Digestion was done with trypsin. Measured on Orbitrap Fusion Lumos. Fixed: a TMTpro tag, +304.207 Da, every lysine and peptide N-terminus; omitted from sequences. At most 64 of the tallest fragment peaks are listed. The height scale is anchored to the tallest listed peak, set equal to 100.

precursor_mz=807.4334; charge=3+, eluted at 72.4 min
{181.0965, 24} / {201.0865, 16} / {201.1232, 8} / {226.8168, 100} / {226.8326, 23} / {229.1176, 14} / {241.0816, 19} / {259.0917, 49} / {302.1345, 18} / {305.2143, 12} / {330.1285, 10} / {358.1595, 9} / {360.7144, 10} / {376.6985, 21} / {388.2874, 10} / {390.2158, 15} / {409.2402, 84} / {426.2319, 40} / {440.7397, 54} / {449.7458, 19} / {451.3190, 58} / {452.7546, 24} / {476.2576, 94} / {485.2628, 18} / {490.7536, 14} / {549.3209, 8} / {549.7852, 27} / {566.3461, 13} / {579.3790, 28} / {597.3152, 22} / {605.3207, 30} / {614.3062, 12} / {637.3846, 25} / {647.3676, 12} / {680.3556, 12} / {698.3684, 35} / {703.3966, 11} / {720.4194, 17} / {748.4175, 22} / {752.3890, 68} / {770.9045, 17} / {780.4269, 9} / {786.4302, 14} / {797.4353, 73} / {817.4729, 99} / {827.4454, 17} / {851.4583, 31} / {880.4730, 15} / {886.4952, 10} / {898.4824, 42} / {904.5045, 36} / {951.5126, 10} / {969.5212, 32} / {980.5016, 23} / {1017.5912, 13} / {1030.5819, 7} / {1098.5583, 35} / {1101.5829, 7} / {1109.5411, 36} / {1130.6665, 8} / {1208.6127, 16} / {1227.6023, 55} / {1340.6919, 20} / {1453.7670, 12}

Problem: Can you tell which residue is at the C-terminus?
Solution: Lysine, symbol K.

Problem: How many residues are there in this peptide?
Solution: Peptide length = 16 residues.

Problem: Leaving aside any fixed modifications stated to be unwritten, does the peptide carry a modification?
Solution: Modified: yes (oxidation on M13).

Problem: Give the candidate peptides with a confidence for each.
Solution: YETVTAQELLSPM(+15.99)ADK - highly likely, 95%

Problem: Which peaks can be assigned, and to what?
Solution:
451.3190,y1
566.3461,y2
637.3846,y3
597.3152,b2
698.3684,b3
797.4353,b4
898.4824,b5
969.5212,b6
549.3209,y2-NH3
720.4194,y4-CH4SO
817.4729,y5-CH4SO
904.5045,y6-CH4SO
1017.5912,y7-CH4SO
1130.6665,y8-CH4SO
680.3556,b3-H2O
880.4730,b5-H2O
951.5126,b6-H2O
1208.6127,b8-H2O
305.2143,whole tag
Likely interfering peptide: DANFVEEVEEE/2 at m/z 807.38, with b3 605.3207, b4 752.3890, b5 851.4583, b6 980.5016, b7 1109.5411